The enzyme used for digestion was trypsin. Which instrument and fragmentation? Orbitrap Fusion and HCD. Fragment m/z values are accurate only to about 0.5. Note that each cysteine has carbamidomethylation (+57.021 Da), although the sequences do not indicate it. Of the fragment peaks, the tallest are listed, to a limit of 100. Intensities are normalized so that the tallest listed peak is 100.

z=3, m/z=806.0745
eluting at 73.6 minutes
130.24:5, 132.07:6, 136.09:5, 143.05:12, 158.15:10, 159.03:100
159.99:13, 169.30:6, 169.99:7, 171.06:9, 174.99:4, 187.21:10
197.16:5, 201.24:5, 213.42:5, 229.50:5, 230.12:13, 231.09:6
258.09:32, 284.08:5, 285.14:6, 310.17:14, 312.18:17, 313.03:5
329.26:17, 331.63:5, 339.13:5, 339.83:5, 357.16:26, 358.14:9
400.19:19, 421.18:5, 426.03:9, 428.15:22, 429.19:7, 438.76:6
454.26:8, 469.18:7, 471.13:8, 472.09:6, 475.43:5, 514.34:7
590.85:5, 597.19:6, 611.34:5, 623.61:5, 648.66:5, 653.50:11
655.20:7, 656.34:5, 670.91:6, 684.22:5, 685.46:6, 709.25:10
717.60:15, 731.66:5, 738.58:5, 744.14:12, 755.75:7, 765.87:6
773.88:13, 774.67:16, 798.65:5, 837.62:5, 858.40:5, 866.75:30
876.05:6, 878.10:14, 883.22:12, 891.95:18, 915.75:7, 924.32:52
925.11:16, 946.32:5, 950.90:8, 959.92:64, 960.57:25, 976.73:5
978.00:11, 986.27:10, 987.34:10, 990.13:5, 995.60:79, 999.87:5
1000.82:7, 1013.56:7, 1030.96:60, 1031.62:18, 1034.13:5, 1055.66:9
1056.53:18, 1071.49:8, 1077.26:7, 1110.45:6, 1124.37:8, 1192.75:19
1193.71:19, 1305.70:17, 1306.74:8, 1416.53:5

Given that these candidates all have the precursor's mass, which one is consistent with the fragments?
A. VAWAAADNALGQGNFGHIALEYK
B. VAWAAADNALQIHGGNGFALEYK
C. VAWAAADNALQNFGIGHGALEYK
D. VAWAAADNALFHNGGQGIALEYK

B = VAWAAADNALQIHGGNGFALEYK. Matching b and y ions: 15 for A, 21 for B, 17 for C and 14 for D.

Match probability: 99%
Annotation:
* 136.09 = imm Y
* 143.05 = a2
* 159.03 = imm W
* 171.06 = b2
* 310.17 = y2
* 312.18 = y5++
* 329.26 = a3
* 339.13 = b3-H2O
* 357.16 = b3
* 358.14 = b3 iso1
* 400.19 = a4 or b8++
* 421.18 = y3-H2O
* 428.15 = b4
* 429.19 = b4 iso1
* 653.50 = y12++
* 685.46 = b7
* 717.60 = y13++
* 738.58 = b15++
* 773.88 = y14++
* 866.75 = y16++
* 924.32 = y17++
* 959.92 = y18++
* 1030.96 = y20++
* 1055.66 = y10
* 1192.75 = y11
* 1305.70 = y12
* 1306.74 = y12 iso1